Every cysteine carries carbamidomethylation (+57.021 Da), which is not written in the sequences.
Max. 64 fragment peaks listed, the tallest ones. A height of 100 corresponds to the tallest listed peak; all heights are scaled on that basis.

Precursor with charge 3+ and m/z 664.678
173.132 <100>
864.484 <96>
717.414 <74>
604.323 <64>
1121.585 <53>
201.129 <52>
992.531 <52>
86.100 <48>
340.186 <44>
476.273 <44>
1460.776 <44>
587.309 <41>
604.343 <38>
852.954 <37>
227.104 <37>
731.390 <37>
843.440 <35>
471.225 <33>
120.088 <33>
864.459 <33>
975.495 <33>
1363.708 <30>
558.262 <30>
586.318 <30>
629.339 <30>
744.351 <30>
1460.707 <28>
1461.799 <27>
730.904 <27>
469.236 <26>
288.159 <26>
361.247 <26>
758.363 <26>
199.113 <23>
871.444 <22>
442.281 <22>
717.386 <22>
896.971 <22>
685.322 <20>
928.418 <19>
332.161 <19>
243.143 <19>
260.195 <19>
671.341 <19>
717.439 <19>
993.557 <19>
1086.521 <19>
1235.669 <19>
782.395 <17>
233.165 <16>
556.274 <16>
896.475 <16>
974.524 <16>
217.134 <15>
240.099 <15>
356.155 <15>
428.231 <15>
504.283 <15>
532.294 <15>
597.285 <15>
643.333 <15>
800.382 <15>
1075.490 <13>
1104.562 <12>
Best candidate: SISPFPELEQFLQDTIK 99%
Molecular formula: C92H142N20O29
Intensity explained: 54%
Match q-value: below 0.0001
Protein: FAD synthase (FLAD1, Q8NFF5)
Residues: 438-454
Species: Homo sapiens
Neutral mass: 1991.012 Da
Matched peaks:
173.132  a2
227.104  internal PE
260.195  y2
288.159  b3
332.161  internal SPF
340.186  internal PEL
361.247  y3
471.225  internal PFPE
476.273  y4
586.318  y5-H2O
587.309  y5-NH3
597.285  internal PELEQ
604.323  y5
629.339  b6
717.414  y6
758.363  b7
852.954  y14 2+
864.484  y7
871.444  b8
896.475  y15 2+
896.971  y15 2+ isotope
974.524  y8-H2O
992.531  y8
1104.562  y9-NH3
1121.585  y9
1363.708  y11
1460.776  y12

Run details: Source organism: Homo sapiens. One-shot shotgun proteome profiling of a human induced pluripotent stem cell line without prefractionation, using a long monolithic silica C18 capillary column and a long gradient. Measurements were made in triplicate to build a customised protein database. The sample: strain: 201B7 induced pluripotent stem cell line (passage 32); material: cell lysate tryptic digest. enzyme=trypsin. Instrument used: TripleTOF 5600.